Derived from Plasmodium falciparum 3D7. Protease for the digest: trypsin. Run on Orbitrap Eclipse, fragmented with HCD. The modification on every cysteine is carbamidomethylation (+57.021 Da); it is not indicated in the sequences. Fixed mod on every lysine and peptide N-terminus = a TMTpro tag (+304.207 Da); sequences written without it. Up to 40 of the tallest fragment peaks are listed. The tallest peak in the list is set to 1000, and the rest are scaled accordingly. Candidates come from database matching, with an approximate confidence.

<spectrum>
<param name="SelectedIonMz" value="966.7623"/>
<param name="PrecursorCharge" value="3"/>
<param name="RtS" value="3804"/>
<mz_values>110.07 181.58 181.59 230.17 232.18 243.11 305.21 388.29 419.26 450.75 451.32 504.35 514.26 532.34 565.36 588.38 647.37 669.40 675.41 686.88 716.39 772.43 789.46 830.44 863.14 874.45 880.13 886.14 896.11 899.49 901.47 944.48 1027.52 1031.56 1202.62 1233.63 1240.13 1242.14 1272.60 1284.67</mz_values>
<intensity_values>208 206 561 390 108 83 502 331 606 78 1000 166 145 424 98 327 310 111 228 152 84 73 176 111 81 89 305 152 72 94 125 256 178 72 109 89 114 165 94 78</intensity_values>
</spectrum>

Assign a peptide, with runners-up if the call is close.
NIDS(ph)NNT(ph)MNDLGNNQNSHK
Est. probability: 99%
Close rivals: none close

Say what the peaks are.
451.32: y1, 419.26: b1, 305.21: tag ion, 532.34: b2, 588.38: y2, 647.37: b3, 944.48: b6-H3PO4, 675.41: y3, 110.07: Imm-H, 789.46: y4, 504.35: a2, 830.44: b5-H3PO4, 1202.62: y8, 716.39: b4-H3PO4, 243.11: internal-NQ, 450.75: y5-NH3^2, 772.43: y4-NH3, 1031.56: y6

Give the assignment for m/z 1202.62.
m/z 1202.62: y8, the last 8 residues (GNNQNSHK), charge 1+.

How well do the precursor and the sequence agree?
Taking 966.7627 as the calculated m/z, the error equals -0.4 ppm.

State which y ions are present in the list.
y1, y2, y3, y4, y6 and y8.